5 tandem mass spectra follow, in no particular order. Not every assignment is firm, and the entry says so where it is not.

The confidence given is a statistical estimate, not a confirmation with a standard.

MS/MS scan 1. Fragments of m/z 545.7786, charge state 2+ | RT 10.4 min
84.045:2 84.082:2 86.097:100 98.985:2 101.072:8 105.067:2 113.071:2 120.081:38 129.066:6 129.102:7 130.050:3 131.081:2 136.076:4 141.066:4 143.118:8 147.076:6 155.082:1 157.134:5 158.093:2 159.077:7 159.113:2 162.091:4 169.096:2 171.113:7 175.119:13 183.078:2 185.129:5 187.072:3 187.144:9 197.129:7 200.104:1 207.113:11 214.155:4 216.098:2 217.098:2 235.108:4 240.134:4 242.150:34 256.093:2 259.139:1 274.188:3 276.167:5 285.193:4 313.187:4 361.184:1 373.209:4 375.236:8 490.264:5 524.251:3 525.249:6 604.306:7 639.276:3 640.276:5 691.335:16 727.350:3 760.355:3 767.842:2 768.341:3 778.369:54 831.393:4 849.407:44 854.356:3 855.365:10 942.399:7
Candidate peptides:
* AGLASSNDVTR | 99%
Molecular formula: C43H75N15O18
Theoretical neutral mass: 1089.5415 Da
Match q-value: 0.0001
From protein: Efflux transporter, outer membrane efflux protein (MXAN_3905, Q1D5I8)
Protein's organism: Myxococcus xanthus
Marked peaks: 86.097 -> imm. L/I | 778.369 -> y7 | 849.407 -> y8 | 242.150 -> b3 | 691.335 -> y6 | 175.119 -> y1 | 101.072 -> a2 | 143.118 -> GL-CO internal | 375.236 -> y3 | 604.306 -> y5 | 159.077 -> AS internal | 171.113 -> GL internal | 129.066 -> b2 | 276.167 -> y2 | 185.129 -> LA internal | 157.134 -> LA-CO internal | 490.264 -> y4 | 285.193 -> a4 | 831.393 -> y8-H2O | 214.155 -> a3 | 141.066 -> AS-H2O internal | 313.187 -> b4 | 760.355 -> y7-H2O | 131.081 -> AS-CO internal | 158.093 -> y1-NH3 | 259.139 -> y2-NH3

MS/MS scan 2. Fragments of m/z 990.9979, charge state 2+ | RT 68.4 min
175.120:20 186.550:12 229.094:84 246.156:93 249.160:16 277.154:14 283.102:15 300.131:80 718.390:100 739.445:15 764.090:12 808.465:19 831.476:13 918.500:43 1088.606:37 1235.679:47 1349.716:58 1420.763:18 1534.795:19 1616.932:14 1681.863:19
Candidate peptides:
* NNAFNANFVASLPLFDAR | 50%
* NNAFNANFVASIPLFDAR | 50%
Marked peaks, assuming the first: 718.390 -> y6 | 246.156 -> y2 | 229.094 -> b2 | 300.131 -> b3 | 1349.716 -> y12 | 1235.679 -> y11 | 918.500 -> y8 | 1088.606 -> y10 | 175.120 -> y1 | 1681.863 -> y15 | 1534.795 -> y14 | 1420.763 -> y13 | 283.102 -> b3-NH3 | 831.476 -> y7

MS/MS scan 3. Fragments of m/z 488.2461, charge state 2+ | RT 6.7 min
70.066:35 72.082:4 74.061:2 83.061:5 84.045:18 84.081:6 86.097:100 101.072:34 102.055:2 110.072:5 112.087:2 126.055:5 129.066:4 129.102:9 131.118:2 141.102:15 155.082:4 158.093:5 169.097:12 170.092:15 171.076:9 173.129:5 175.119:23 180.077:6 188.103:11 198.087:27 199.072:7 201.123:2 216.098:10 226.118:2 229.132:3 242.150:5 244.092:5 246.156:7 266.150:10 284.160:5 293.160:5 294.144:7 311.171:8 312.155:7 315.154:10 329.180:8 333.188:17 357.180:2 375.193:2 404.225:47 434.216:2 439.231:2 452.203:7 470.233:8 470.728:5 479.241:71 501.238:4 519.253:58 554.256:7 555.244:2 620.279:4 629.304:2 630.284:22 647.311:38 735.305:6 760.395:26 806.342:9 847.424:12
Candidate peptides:
* QSLQDASAR | 99%
Molecular formula: C38H66N14O16
Theoretical neutral mass: 974.4781 Da
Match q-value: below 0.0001
From protein: Efflux transporter, outer membrane efflux protein (MXAN_3905, Q1D5I8)
Protein's organism: Myxococcus xanthus
Marked peaks: 86.097 -> imm. L/I | 479.241 -> p-H2O^2 | 519.253 -> y5 | 404.225 -> y4 | 647.311 -> y6 | 101.072 -> a1 | 198.087 -> b2-H2O | 760.395 -> y7 | 175.119 -> y1 | 630.284 -> y6-NH3 | 84.045 -> imm. Q-NH3 | 333.188 -> y3 | 847.424 -> y8 | 188.103 -> a2 | 216.098 -> b2 | 315.154 -> y6-H2O^2 | 329.180 -> b3 | 311.171 -> b3-H2O | 199.072 -> b2-NH3 | 246.156 -> y2 | 312.155 -> b3-NH3 | 554.256 -> b5-H2O | 158.093 -> y1-NH3 | 242.150 -> LQ internal | 244.092 -> QD internal | 173.129 -> SL-CO internal | 501.238 -> y5-H2O | 229.132 -> y2-NH3 | 201.123 -> SL internal | 629.304 -> y6-H2O | 439.231 -> b4-H2O | 357.180 -> LQD internal | 112.087 -> imm. R-NH3 | 555.244 -> b5-NH3

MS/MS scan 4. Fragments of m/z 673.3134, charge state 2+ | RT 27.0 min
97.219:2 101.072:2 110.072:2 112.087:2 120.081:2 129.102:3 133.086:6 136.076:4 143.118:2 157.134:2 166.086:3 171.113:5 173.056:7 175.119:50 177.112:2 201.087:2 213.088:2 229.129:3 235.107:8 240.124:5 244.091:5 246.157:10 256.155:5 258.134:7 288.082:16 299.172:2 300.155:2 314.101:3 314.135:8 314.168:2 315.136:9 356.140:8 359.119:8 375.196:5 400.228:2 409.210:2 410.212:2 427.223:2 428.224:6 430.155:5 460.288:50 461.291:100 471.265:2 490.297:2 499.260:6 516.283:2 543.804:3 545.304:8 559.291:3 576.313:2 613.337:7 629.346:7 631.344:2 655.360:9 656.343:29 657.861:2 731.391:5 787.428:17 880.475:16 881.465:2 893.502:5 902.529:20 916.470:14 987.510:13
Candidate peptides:
* DGDAAELEAVEAR | 99%
Molecular formula: C54H88N16O24
Theoretical neutral mass: 1344.6157 Da
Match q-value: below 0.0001
From protein: Efflux transporter, outer membrane efflux protein (MXAN_3905, Q1D5I8)
Protein's organism: Myxococcus xanthus
Marked peaks: 175.119 -> y1 | 656.343 -> y6-H2O | 787.428 -> y7 | 288.082 -> b3 | 916.470 -> y8 | 987.510 -> y9 | 246.157 -> y2 | 359.119 -> b4 | 545.304 -> y5 | 173.056 -> b2 | 244.091 -> GDA internal | 430.155 -> b5 | 375.196 -> y3 | 229.129 -> y2-NH3 | 300.155 -> EAV internal | 314.168 -> AEL internal | 112.087 -> imm. R-NH3

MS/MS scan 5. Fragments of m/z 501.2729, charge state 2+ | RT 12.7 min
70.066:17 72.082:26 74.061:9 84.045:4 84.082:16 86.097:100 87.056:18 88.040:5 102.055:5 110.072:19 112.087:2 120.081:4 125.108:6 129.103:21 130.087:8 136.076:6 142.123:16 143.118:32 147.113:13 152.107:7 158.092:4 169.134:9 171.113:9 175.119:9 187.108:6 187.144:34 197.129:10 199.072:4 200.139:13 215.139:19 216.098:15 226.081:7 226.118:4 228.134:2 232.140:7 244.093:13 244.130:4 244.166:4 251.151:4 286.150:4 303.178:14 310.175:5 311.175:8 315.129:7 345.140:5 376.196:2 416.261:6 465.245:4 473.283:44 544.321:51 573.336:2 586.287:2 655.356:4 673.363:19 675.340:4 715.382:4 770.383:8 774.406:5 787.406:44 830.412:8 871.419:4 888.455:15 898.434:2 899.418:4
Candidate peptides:
* LTNEAGLAGR | 99%
Molecular formula: C41H72N14O15
Theoretical neutral mass: 1000.5302 Da
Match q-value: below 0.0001
From protein: Efflux transporter, outer membrane efflux protein (MXAN_3905, Q1D5I8)
Protein's organism: Myxococcus xanthus
Marked peaks: 86.097 -> imm. L/I | 544.321 -> y6 | 473.283 -> y5 | 787.406 -> y8 | 187.144 -> a2 | 143.118 -> GL-CO internal | 673.363 -> y7 | 215.139 -> b2 | 87.056 -> imm. N | 216.098 -> TN internal | 888.455 -> y9 | 303.178 -> y3 | 244.093 -> NE internal | 197.129 -> b2-H2O | 74.061 -> imm. T | 175.119 -> y1 | 171.113 -> GL internal | 311.175 -> b3-H2O | 770.383 -> y8-NH3 | 226.081 -> NE-H2O internal | 315.129 -> NEA internal | 232.140 -> y2 | 416.261 -> y4 | 102.055 -> imm. E | 345.140 -> TNE internal | 158.092 -> y1-NH3 | 286.150 -> y3-NH3 | 655.356 -> y7-H2O | 84.045 -> imm. E-H2O | 586.287 -> b6 | 112.087 -> imm. R-NH3

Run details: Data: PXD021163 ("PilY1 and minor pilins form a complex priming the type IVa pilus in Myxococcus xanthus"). Species sampled: Myxococcus xanthus DK 1622. Enzyme: trypsin. What were the spectra measured on? Q Exactive.